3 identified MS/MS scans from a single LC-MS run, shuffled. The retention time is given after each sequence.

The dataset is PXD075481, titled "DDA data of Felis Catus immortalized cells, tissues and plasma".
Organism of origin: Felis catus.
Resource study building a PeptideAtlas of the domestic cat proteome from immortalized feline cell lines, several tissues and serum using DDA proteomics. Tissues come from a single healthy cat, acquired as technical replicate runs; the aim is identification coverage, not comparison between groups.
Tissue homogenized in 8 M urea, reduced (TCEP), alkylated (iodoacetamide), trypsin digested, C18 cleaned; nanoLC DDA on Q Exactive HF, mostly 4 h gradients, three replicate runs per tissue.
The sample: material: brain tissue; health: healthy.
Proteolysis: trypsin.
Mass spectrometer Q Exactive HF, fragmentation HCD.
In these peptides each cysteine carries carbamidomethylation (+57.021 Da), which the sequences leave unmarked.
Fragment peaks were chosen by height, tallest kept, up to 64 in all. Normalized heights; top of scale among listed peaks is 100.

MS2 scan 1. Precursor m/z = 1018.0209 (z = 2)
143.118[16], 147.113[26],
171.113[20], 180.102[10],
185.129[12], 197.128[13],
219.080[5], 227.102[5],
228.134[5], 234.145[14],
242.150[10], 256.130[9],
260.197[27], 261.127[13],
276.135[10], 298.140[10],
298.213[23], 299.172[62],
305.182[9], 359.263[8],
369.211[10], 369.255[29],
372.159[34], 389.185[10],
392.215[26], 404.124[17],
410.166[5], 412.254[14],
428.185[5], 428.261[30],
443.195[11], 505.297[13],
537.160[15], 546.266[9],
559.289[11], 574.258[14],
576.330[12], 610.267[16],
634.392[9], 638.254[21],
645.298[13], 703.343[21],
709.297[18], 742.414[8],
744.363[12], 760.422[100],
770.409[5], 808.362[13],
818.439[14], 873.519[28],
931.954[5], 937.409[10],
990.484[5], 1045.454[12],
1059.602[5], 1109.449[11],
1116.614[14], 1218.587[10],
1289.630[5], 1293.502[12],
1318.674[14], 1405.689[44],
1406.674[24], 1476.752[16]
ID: AVQLM(ox)ASSN(deam)GSVLPSALSASK (95%)
Assigned peaks: y1 at 147.113; y2 at 234.145; y3 at 305.182; y4 at 392.215; y5 at 505.297; y6 at 576.330; y8 at 760.422; y11 at 1059.602; y12 at 1116.614; y14 at 1318.674; y16 at 1476.752; b2 at 171.113; b3 at 299.172; b4 at 412.254; b5 at 559.289; y8-H2O at 742.414; b11-H2O at 1045.454; a2 at 143.118; int(AL) at 185.129; int(M(ox)A) at 219.080; int(VQ) at 228.134; int(QL) at 242.150; int(PSA) at 256.130; int(LM(ox)) at 261.127; int(LPSA) at 369.211; int(QLM(ox)) at 389.185
tR = 38.3 min

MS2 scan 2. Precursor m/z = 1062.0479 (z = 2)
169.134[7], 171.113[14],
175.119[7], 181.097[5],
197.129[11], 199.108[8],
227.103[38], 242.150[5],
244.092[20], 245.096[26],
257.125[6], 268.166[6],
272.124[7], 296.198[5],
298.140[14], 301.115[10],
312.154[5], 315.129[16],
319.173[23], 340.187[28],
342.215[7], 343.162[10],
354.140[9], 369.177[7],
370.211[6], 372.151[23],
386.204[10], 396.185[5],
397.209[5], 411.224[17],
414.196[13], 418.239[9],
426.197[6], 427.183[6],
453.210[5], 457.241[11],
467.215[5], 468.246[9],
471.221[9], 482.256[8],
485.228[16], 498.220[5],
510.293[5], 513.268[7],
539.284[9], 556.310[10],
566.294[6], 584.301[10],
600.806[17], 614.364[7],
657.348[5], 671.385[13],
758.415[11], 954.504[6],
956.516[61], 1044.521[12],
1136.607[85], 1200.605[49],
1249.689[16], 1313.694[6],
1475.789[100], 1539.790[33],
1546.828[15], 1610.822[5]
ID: GIVN(deam)GAAPELPM(ox)PTSGPVVGSR (85%); GIVN(deam)GAAPELP(ox)MPTSGPVVGSR (10%)
Assigned peaks (best match): y1 at 175.119; y3 at 319.173; y4 at 418.239; y6 at 614.364; y7 at 671.385; y8 at 758.415; y10 at 956.516; y12 at 1200.605; y12++ at 600.806; y13 at 1313.694; y13++ at 657.348; y15 at 1539.790; y16 at 1610.822; b2 at 171.113; b6 at 513.268; b7 at 584.301; y12-CH4SO at 1136.607; y13-CH4SO at 1249.689; y15-CH4SO at 1475.789; y16-CH4SO at 1546.828; b7-H2O at 566.294; a7 at 556.310; int(N(deam)GA) at 244.092; int(VN(deam)G) at 272.124; int(PVV) at 296.198; int(APE) at 298.140; int(N(deam)GAA) at 315.129; int(PEL) at 340.187; int(VN(deam)GA) at 343.162; int(AAPE) at 369.177; int(APEL) at 411.224; int(PTSGPV) at 539.284
tR = 39.9 min

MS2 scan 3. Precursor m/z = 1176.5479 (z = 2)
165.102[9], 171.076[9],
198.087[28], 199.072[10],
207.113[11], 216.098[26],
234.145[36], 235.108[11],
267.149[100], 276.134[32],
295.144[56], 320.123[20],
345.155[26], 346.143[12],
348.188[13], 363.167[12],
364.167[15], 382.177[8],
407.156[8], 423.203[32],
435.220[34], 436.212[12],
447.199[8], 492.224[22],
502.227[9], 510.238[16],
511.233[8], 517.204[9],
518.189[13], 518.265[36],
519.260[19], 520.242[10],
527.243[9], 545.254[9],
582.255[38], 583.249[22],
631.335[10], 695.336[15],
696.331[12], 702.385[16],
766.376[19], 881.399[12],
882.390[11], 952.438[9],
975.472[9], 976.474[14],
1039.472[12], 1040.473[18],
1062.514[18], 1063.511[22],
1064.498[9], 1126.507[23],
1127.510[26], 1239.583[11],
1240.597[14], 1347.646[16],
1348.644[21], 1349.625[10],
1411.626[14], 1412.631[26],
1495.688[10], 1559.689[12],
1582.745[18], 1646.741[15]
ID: QRFFQSFGDLSSADAIM(ox)SNSK (99%)
Assigned peaks: y2 at 234.145; y3 at 348.188; y4 at 435.220; y5 at 582.255; y6 at 695.336; y7 at 766.376; y8 at 881.399; y9 at 952.438; y10 at 1039.472; y10++ at 520.242; y11 at 1126.507; y12 at 1239.583; y14 at 1411.626; y10-CH4SO at 975.472; y10-H2O++ at 511.233; y14-CH4SO at 1347.646; int(FGD) at 320.123; int(FQS-H2O) at 345.155; int(FQS) at 363.167; int(SFGD) at 407.156; int(FFQ) at 423.203; int(FFQS) at 510.238; y11 M+1 at 1127.510; y12 M+1 at 1240.597; y14-CH4SO M+1 at 1348.644
tR = 90.8 min